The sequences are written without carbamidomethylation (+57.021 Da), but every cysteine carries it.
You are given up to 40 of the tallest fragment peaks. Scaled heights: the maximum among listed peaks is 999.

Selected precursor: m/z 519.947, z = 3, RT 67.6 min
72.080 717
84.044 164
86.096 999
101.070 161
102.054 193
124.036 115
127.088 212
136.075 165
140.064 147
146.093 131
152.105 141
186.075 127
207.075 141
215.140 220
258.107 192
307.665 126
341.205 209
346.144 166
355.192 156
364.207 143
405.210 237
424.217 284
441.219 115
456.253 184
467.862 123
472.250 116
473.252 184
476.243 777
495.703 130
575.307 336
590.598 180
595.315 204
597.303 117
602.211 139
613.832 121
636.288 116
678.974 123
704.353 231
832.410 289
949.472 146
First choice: ELAQK[Carbamyl]IQEVATER
Posterior probability: 0.90
Not ruled out: none
Modifications: carbamylation on K5; Formula: C65H112N20O24; Calculated monoisotopic mass: 1556.8158 Da; Explained intensity: 62%; Source protein: Respiratory nitrate reductase subunit alpha (narG, I3R9M9); Protein positions: 688-700; Observed mass: 1556.819 Da
What each peak is: 405.210 [y3 +TER], 476.243 [y4 +A], 575.307 [y5 +V], 704.353 [y6 +E], 832.410 [y7 +Q], 473.252 [y8^2 +I], 613.832 [y10-18^2], 424.217 [b4-18], 595.315 [b5-18], 355.192 [b6-17^2], 102.054 [a1], 215.140 [a2], 258.107 [int QE], 72.080 [immonium V], 84.044 [immonium E-18], 86.096 [immonium L/I], 101.070 [immonium Q]

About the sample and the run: The sample was prepared from Haloferax mediterranei ATCC 33500. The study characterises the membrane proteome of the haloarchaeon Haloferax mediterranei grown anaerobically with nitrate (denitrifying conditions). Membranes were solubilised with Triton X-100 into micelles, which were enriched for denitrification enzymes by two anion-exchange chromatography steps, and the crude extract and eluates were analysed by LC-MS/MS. Protein cleavage by trypsin. Ions fragmented via CID.